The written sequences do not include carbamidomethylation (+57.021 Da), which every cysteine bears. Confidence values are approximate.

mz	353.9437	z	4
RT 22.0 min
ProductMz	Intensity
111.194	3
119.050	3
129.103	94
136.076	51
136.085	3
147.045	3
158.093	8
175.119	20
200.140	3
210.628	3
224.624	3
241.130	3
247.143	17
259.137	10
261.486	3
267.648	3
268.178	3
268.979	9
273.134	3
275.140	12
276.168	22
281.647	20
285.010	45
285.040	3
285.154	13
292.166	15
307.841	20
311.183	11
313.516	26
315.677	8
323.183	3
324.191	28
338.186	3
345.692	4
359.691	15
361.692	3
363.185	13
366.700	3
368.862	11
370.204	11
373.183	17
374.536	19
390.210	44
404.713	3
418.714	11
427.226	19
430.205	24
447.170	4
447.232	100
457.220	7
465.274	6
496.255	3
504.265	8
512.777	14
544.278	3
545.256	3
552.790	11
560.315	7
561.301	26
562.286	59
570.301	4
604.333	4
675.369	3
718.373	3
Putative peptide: YKPGRHNLGNTR
Assignment confidence: 99%
Chemical formula: C60H97N23O17; Monoisotopic mass: 1411.7433 Da; Mass error: +1.7 ppm; Cleavages seen: 8 of 11; Source protein: Myeloid leukemia factor 1 (MLF1, P58340); Protein positions: 206-217; Species: Homo sapiens; Observed mass: 1411.746 Da
Interpreted peaks: imm Y at 136.08; y1-NH3 at 158.09; y1 at 175.12; y2-NH3 at 259.14; b2-NH3 at 275.14; y2 at 276.17; b7(3+) at 285.15; b2 at 292.17; internal PGR at 311.18; b6-NH3(2+) at 361.69; b6(2+) at 370.20; y3-NH3 at 373.18; y10(3+) at 374.54; y3 at 390.21; b7-NH3(2+) at 418.71; b7(2+) at 427.23; y4-NH3 at 430.21; y4 at 447.23; y9-NH3(2+) at 504.27; y9(2+) at 512.78; y10-NH3(2+) at 552.79; y5 at 560.32; y10(2+) at 561.30; internal PGRHN at 562.29; internal PGRHNL at 675.37

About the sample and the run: The sample derives from Homo sapiens. The proteins had been digested by trypsin. Method used for fragmentation: HCD.